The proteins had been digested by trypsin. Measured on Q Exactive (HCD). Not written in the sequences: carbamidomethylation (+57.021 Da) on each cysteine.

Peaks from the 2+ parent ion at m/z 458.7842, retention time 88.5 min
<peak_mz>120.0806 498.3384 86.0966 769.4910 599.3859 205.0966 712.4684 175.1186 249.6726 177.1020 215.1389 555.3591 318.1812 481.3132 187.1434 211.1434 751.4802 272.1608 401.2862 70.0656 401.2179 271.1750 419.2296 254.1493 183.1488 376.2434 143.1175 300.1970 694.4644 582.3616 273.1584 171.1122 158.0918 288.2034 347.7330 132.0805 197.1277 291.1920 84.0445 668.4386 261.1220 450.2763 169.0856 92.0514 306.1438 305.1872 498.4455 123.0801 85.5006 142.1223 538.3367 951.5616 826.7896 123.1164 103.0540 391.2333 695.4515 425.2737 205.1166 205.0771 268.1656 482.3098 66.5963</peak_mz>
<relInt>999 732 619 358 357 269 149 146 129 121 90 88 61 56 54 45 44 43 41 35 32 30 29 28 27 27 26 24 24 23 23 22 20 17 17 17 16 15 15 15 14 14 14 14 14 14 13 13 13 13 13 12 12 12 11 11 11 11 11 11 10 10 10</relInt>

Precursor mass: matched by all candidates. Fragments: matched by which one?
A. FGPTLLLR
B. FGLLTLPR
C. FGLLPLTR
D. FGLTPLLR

FGLTPLLR, labeled D. The b and y ions that match come to 6 for A, 7 for B, 7 for C and 12 for D.

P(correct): 99%
Explained peaks: 120.0806 = imm F; 498.3384 = y4; 86.0966 = imm L/I; 769.4910 = y7; 599.3859 = y5; 205.0966 = b2; 712.4684 = y6; 175.1186 = y1; 249.6726 = y4^2; 177.1020 = a2; 215.1389 = int LT; 318.1812 = b3; 481.3132 = y4-NH3; 187.1434 = int LT-CO; 211.1434 = int PL; 751.4802 = y7-H2O; 272.1608 = int GLT; 401.2862 = y3; 70.0656 = imm P; 401.2179 = b4-H2O; 271.1750 = y2-NH3; 419.2296 = b4; 254.1493 = int GLT-H2O; 183.1488 = int PL-CO; 376.2434 = y7-H2O^2; 143.1175 = int GL-CO; 300.1970 = y5^2; 694.4644 = y6-H2O; 582.3616 = y5-NH3; 171.1122 = int GL; 158.0918 = y1-NH3; 288.2034 = y2; 347.7330 = y6-H2O^2; 197.1277 = int LT-H2O; 291.1920 = y5-H2O^2; 391.2333 = a4; 425.2737 = int LTPL